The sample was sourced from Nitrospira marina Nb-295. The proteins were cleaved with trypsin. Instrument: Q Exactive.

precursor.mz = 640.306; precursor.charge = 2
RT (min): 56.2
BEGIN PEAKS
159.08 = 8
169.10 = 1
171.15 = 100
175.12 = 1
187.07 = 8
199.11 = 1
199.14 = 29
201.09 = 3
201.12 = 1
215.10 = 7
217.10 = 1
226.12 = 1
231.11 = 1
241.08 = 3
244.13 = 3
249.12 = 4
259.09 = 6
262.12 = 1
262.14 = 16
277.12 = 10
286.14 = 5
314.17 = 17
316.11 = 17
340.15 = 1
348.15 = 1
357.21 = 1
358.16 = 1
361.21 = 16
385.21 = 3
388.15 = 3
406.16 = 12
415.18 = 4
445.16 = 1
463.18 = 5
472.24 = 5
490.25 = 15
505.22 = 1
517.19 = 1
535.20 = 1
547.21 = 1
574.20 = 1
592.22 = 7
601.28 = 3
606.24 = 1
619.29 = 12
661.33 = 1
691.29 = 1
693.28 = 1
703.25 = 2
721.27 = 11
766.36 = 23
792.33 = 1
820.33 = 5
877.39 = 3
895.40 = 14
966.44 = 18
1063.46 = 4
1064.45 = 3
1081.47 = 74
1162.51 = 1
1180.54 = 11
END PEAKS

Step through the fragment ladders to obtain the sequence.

In neutral form, the 2+ precursor at m/z 640.306 has a mass of 1278.597 Da.

Beginning at water plus a proton (19.018), read the y ions from the C-terminus:
y2 262.14: +243.12 = perhaps D + K, or R + S (order unknown)
y3 361.21: +99.07 = V
y4 490.25: +129.04 = E
y5 619.29: +129.04 = E
y6 766.36: +147.07 = F
y7 895.40: +129.04 = E
y8 966.44: +71.04 = A
y9 1081.47: +115.03 = D
y10 1180.54: +99.07 = V
From the last y ion to the whole peptide (MH+): 99.06 = V

b series (read from the N-terminus; start 1.007, a proton):
b2 199.14: +198.13 = a mass that would fit V + V
b3 314.17: +115.03 = D
b4 385.21: +71.04 = A

That gives VVDAEFEEV[243.12]; these steps do not settle the rest.

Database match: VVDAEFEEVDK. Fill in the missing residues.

DK weighs 243.122, for the gap of 243.12.
The peptide's calculated mass is 1278.598 Da.

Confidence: almost certain, 99%
Identified fragments:
internal DA-CO: 159.08
a2: 171.15
internal DA: 187.07
b2: 199.14
internal AE: 201.09
internal VD: 215.10
y2-H2O: 244.13
internal EF-CO: 249.12
y2: 262.14
internal EF: 277.12
internal VDA: 286.14
b3: 314.17
internal DAE: 316.11
internal EEV-H2O: 340.15
internal AEF: 348.15
a4: 357.21
internal EEV: 358.16
y3: 361.21
b4: 385.21
internal EFE-H2O: 388.15
internal EFE: 406.16
internal VDAE: 415.18
internal DAEF: 463.18
y4-H2O: 472.24
y4: 490.25
internal FEEV: 505.22
internal EFEE: 535.20
y5-H2O: 601.28
y5: 619.29
y6: 766.36
y7-H2O: 877.39
y7: 895.40
y8: 966.44
y9-H2O: 1063.46
y9-NH3: 1064.45
y9: 1081.47
y10: 1180.54